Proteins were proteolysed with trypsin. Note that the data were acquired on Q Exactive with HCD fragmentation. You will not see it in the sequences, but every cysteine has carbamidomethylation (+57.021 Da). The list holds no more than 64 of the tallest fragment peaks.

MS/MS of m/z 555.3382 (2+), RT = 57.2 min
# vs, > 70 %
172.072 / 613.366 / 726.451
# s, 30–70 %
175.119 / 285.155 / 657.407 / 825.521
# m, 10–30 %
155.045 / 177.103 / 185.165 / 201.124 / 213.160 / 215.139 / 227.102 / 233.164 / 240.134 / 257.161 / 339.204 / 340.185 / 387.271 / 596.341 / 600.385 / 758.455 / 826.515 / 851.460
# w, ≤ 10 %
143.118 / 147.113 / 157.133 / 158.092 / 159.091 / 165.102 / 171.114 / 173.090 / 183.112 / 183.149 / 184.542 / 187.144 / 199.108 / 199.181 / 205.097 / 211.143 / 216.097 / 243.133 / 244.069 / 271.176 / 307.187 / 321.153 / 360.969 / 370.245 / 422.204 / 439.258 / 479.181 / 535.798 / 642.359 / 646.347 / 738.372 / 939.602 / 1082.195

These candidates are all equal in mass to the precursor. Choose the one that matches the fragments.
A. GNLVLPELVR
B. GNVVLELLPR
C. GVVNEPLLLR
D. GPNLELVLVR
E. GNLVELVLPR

A
How many b and y ions does each candidate match? 8 for A, 2 for B, 1 for C, 2 for D and 5 for E.

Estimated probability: 0.99
Labelled peaks: y1 (175.119); y3 (387.271); y5 (613.366); y5^2 (307.187); y6 (726.451); y7 (825.521); b2 (172.072); b3 (285.155); y1-17 (158.092); y3-17 (370.245); y5-17 (596.341); b2-17 (155.045); a3 (257.161); internal-LP-28 (183.149); internal-LV-28 (185.165); internal-PE-28 (199.108); internal-LP (211.143); internal-LV (213.160); internal-EL-28 (215.139); internal-PE (227.102); internal-EL (243.133); internal-LPE (340.185); internal-VLPE (439.258)